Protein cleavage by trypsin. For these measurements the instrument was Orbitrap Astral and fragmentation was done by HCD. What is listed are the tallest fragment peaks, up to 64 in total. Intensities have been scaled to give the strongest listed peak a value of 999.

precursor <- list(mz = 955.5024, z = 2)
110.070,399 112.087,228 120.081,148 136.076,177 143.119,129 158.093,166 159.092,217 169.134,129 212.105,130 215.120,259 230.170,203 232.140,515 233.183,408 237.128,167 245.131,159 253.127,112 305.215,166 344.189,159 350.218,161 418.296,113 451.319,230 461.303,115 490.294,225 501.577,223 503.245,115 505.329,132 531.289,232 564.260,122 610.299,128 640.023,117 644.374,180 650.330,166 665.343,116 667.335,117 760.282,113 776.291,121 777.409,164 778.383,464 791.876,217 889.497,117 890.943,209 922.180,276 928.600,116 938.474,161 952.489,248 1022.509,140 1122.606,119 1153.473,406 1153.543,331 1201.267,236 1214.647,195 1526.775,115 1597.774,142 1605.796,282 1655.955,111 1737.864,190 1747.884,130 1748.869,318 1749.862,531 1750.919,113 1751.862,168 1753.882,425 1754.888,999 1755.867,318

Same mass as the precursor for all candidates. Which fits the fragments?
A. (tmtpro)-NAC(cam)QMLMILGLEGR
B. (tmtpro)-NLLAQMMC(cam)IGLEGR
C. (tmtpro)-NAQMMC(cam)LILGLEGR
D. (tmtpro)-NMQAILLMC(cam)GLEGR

Chosen: A ((tmtpro)-NAC(cam)QMLMILGLEGR).

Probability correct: 99%
Explained peaks: 232.140: y2 | 778.383: b4 | 1153.543: b7 | 531.289: y5 | 112.087: imm(R-NH3) | 490.294: b2 | 644.374: y6 | 305.215: whole tag | 650.330: b3 | 158.093: y1-NH3 | 1022.509: b6